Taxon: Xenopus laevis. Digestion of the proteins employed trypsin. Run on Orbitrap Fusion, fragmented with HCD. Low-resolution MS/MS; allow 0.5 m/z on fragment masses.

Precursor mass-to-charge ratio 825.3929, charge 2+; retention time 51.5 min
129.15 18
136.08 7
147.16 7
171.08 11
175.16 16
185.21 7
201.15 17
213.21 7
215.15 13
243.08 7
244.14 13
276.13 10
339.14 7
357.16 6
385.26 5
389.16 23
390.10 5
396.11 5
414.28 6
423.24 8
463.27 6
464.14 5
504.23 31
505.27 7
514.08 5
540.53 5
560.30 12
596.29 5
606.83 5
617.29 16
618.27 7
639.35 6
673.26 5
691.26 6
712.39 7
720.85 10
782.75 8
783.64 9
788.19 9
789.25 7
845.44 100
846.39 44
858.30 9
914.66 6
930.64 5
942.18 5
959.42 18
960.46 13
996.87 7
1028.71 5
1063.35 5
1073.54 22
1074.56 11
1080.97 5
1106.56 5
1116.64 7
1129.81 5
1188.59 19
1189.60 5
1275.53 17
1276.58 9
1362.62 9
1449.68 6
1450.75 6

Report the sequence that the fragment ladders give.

Converting the precursor at m/z 825.3929 (2+) to neutral mass gives 1648.771 Da.

y ions read from the C-terminal end; the starting point is water plus a proton (19.018):
y1 175.16: +156.14 = R
y2 276.13: +100.97 = T
y3 389.16: +113.03 = L/I
y4 504.23: +115.07 = D
y5 617.29: +113.06 = L/I
y7 845.44: +228.15 = a gap that may be D + L/I, or E + V, or M + P, or N + N (this step gives no order)
y8 959.42: +113.98 = N
y9 1073.54: +114.12 = N
y10 1188.59: +115.05 = D
y11 1275.53: +86.94 = S
y12 1362.62: +87.09 = S
y13 1449.68: +87.06 = S
Subtract the last y ion from the whole peptide (MH+): 200.10 = a gap that may be A + E, or C + P, or L/I + S, or T + V (this step gives no order)

b fragments, read from the N-terminus, starting with one proton (1.007):
b2 201.15: +200.14 = a gap that may be A + E, or C + P, or L/I + S, or T + V (this step gives no order)
b 691.26: +490.11 = residues left unassigned

These singly charged ions give only part of the sequence: (200.14 Da)SSSDNN(228.15 Da)LDLTR. Each L may be isoleucine.

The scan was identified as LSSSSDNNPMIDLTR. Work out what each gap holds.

The gap of 200.14 is LS, calculated 200.116.
The gap of 228.15 is PM, calculated 228.093.
Whole peptide: calculated 1648.773 Da, measured 1648.771.

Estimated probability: 0.99
Fragment annotation: 175.16 -> y1, 201.15 -> b2, 276.13 -> y2, 357.16 -> b4-H2O, 389.16 -> y3, 390.10 -> y3 isotope, 423.24 -> y7++, 504.23 -> y4, 505.27 -> y4 isotope, 617.29 -> y5, 618.27 -> y5 isotope, 673.26 -> b7-H2O, 691.26 -> b7, 788.19 -> b8-NH3, 845.44 -> y7, 846.39 -> y7 isotope, 959.42 -> y8, 960.46 -> y8 isotope, 1073.54 -> y9, 1074.56 -> y9 isotope, 1188.59 -> y10, 1189.60 -> y10 isotope, 1275.53 -> y11, 1276.58 -> y11 isotope, 1362.62 -> y12, 1449.68 -> y13, 1450.75 -> y13 isotope